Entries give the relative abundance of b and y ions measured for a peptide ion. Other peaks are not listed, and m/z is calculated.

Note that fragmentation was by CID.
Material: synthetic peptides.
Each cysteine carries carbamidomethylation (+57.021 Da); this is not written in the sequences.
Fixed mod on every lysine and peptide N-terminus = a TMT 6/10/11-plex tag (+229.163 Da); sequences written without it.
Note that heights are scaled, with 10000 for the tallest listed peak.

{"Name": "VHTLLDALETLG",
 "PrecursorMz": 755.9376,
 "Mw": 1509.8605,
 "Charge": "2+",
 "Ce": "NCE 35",
 "peaks": [[454.774,769,"b6 2+"],[490.292,3462,"b7 2+"],[546.834,2693,"b8 2+"],[603.335,385,"y6"],[611.356,5771,"b9 2+"],[661.880,10000,"b10 2+"],[680.429,769,"b4"],[718.362,4614,"y7"],[793.513,769,"b5"],[908.540,769,"b6"],[979.577,769,"b7"],[1092.661,1154,"b8"],[1221.704,769,"b9"]]}

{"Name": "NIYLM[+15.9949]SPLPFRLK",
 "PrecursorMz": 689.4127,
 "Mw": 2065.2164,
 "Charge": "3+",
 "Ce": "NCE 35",
 "peaks": [[245.184,253,"y2 2+"],[323.234,127,"y3 2+"],[344.213,5571,"b1"],[376.276,4810,"y1"],[396.768,253,"y4 2+"],[445.295,2913,"y5 2+"],[457.297,5063,"b2"],[489.360,3545,"y2"],[501.837,633,"y6 2+"],[550.363,6836,"y7 2+"],[593.879,4177,"y8 2+"],[620.361,5698,"b3"],[645.461,4431,"y3"],[667.397,10000,"y9 2+"],[723.939,2279,"y10 2+"],[733.445,5063,"b4"],[789.439,2913,"b11 2+"],[792.529,380,"y4"],[805.471,6963,"y11 2+"],[845.981,1013,"b12 2+"],[862.013,5947,"y12 2+"],[880.480,1393,"b5"],[889.582,3164,"y5"],[967.512,1772,"b6"],[1002.666,1140,"y6"],[1099.719,1266,"y7"],[1177.649,1393,"b8"],[1186.751,633,"y8"],[1333.786,127,"y9"],[1690.955,127,"b12"]]}

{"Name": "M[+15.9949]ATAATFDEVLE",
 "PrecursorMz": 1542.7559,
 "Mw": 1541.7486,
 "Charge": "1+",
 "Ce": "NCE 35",
 "peaks": [[549.290,300,"b3"],[620.328,600,"b4"],[691.365,1100,"b5"],[792.412,1300,"b6"],[939.481,900,"b7"],[1054.508,5298,"b8"],[1183.550,5000,"b9"],[1282.619,10000,"b10"],[1395.703,8999,"b11"]]}

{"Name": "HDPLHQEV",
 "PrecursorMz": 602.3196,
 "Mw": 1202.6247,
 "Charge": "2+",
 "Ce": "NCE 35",
 "peaks": [[247.129,200,"y2"],[256.627,200,"y4 2+"],[367.229,300,"b1"],[375.187,900,"y3"],[415.230,2000,"b5 2+"],[419.209,200,"y7 2+"],[479.259,7300,"b6 2+"],[482.256,9800,"b2"],[512.246,2300,"y4"],[543.780,10000,"b7 2+"],[692.393,2500,"b4"],[722.383,6699,"y6"],[829.452,3799,"b5"],[837.410,300,"y7"],[957.510,300,"b6"]]}

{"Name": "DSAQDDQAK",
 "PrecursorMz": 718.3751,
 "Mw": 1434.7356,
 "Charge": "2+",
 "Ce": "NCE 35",
 "peaks": [[345.197,2000,"b1"],[376.276,2000,"y1"],[432.229,1000,"b2"],[447.313,1600,"y2"],[467.246,200,"y6 2+"],[503.266,1100,"b3"],[575.371,9902,"y3"],[631.325,2700,"b4"],[690.398,6802,"y4"],[746.352,7402,"b5"],[805.425,1100,"y5"],[861.379,10000,"b6"],[933.484,1300,"y6"],[989.437,2200,"b7"],[1004.521,1400,"y7"],[1060.474,1600,"b8"],[1091.553,3000,"y8"]]}

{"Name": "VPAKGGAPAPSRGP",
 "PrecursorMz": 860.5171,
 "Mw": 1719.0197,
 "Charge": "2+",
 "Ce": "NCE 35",
 "peaks": [[329.239,1600,"b1"],[497.328,200,"b3"],[513.278,600,"y5"],[520.337,100,"b7 2+"],[584.315,100,"y6"],[604.382,300,"b9 2+"],[612.357,300,"y11 2+"],[647.875,300,"y12 2+"],[681.368,1200,"y7"],[696.401,10000,"y13 2+"],[752.405,300,"y8"],[774.475,2300,"b12 2+"],[802.985,800,"b13 2+"],[809.426,300,"y9"],[866.448,400,"y10"],[911.608,100,"b5"],[968.629,300,"b6"],[1039.666,1000,"b7"],[1207.756,700,"b9"],[1223.706,200,"y11"],[1294.743,300,"y12"],[1391.796,6602,"y13"]]}

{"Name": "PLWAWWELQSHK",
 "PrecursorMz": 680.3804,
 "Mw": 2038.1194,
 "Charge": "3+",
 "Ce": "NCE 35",
 "peaks": [[257.171,1300,"y2 2+"],[300.687,1100,"y3 2+"],[364.716,300,"y4 2+"],[376.276,5801,"y1"],[421.258,2700,"y5 2+"],[440.307,900,"b2"],[485.780,900,"y6 2+"],[513.335,6802,"y2"],[578.819,1600,"y7 2+"],[600.367,10000,"y3"],[626.386,2000,"b3"],[671.859,800,"y8 2+"],[697.423,4199,"b4"],[707.377,700,"y9 2+"],[728.425,3101,"y4"],[800.417,800,"y10 2+"],[832.433,900,"b11 2+"],[841.509,2900,"y5"],[856.959,300,"y11 2+"],[883.503,7500,"b5"],[970.552,1200,"y6"],[1069.582,1801,"b6"],[1156.631,300,"y7"],[1198.625,3501,"b7"],[1311.709,1000,"b8"],[1439.767,600,"b9"],[1526.799,300,"b10"]]}

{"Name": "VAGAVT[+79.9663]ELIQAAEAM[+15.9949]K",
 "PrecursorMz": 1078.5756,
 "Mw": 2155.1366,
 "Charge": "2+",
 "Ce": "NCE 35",
 "peaks": [[329.239,800,"b1"],[376.276,1899,"y1"],[400.276,1200,"b2"],[457.297,1200,"b3"],[523.311,600,"y2"],[528.334,2600,"b4"],[553.807,100,"y8 2+"],[594.348,1400,"y3"],[610.350,200,"y9 2+"],[627.403,3000,"b5"],[674.871,300,"y10 2+"],[723.391,1500,"y4"],[765.378,500,"y11 2+"],[794.428,2400,"y5"],[808.417,900,"b6"],[814.912,300,"y12 2+"],[850.431,1000,"y13 2+"],[865.465,4299,"y6"],[914.460,800,"y15 2+"],[937.459,1600,"b7"],[993.524,5698,"y7"],[1050.543,10000,"b8"],[1106.608,3000,"y8"],[1163.627,3000,"b9"],[1219.692,2400,"y9"],[1291.686,1801,"b10"],[1348.734,4099,"y10"],[1362.723,1500,"b11"],[1433.760,1600,"b12"],[1529.748,700,"y11"],[1562.803,1000,"b13"],[1628.817,200,"y12"],[1633.840,600,"b14"],[1699.854,200,"y13"],[1756.875,600,"y14"],[1780.875,700,"b15"],[1827.912,600,"y15"]]}

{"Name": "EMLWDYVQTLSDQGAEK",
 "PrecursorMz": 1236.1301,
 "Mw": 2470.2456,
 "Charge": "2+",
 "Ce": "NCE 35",
 "peaks": [[359.213,500,"b1"],[376.276,800,"y1"],[490.253,1899,"b2"],[505.318,700,"y2"],[576.355,600,"y3"],[603.337,2700,"b3"],[633.377,1400,"y4"],[761.435,4099,"y5"],[789.417,1600,"b4"],[876.462,1300,"y6"],[904.444,10000,"b5"],[963.494,4700,"y7"],[1067.507,3401,"b6"],[1076.578,2400,"y8"],[1166.575,4099,"b7"],[1177.626,3201,"y9"],[1294.634,2100,"b8"],[1305.685,1899,"y10"],[1395.682,1100,"b9"],[1404.753,1801,"y11"],[1508.766,700,"b10"],[1567.817,4800,"y12"],[1595.798,400,"b11"],[1682.844,1700,"y13"],[1710.825,2600,"b12"],[1838.883,300,"b13"],[1868.923,1200,"y14"],[1895.905,100,"b14"],[1966.942,300,"b15"],[1982.007,300,"y15"]]}